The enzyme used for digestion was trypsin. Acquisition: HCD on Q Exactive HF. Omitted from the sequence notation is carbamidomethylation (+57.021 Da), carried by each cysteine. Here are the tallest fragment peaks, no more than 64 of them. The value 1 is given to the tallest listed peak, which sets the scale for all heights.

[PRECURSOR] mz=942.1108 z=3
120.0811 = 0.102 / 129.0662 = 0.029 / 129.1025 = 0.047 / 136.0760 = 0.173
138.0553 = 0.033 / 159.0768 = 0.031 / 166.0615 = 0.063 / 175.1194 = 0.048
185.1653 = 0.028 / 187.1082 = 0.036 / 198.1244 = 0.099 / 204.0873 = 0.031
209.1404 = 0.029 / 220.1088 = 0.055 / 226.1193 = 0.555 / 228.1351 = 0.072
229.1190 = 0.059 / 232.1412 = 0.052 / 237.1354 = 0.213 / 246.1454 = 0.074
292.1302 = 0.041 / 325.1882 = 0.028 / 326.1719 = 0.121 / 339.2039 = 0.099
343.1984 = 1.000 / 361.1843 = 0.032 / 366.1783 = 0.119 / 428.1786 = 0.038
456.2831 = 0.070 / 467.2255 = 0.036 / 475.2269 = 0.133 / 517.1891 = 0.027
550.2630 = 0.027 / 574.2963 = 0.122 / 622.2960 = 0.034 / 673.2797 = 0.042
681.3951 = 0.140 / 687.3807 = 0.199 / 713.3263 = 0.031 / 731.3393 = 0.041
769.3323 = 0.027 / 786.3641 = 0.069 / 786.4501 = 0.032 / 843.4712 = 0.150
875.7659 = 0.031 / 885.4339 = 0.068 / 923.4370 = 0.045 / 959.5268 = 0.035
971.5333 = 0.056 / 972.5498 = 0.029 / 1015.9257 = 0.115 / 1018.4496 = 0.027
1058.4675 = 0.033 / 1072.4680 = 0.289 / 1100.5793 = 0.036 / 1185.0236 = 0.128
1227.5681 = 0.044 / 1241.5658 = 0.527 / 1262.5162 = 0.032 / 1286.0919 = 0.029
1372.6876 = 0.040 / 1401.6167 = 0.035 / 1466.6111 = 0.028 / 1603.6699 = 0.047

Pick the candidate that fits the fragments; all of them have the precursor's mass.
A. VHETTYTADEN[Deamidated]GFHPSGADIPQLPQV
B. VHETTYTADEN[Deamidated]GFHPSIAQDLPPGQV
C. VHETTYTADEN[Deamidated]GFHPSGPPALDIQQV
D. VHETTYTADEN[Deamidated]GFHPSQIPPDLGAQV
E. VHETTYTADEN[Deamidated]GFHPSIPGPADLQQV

A: VHETTYTADEN[Deamidated]GFHPSGADIPQLPQV. The b and y ions that match come to 16 for A, 9 for B, 10 for C, 9 for D and 9 for E.

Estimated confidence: 0.95
Fragment assignments: 120.0811 -> imm F; 129.0662 -> int(GA); 136.0760 -> imm Y; 198.1244 -> int(PQ-CO); 209.1404 -> a2; 226.1193 -> int(PQ); 228.1351 -> y2-H2O; 229.1190 -> y2-NH3; 237.1354 -> b2; 246.1454 -> y2; 325.1882 -> y3-H2O; 326.1719 -> y3-NH3; 339.2039 -> int(IPQ); 343.1984 -> y3; 366.1783 -> b3; 428.1786 -> int(PSGAD); 456.2831 -> y4; 467.2255 -> b4; 550.2630 -> b5-H2O; 681.3951 -> y6; 713.3263 -> b6-H2O; 731.3393 -> b6; 1015.9257 -> b19²⁺; 1018.4496 -> b9; 1072.4680 -> b20²⁺; 1185.0236 -> b22²⁺; 1241.5658 -> b23²⁺; 1262.5162 -> b11; 1286.0919 -> y24-NH3²⁺; 1466.6111 -> b13; 1603.6699 -> b14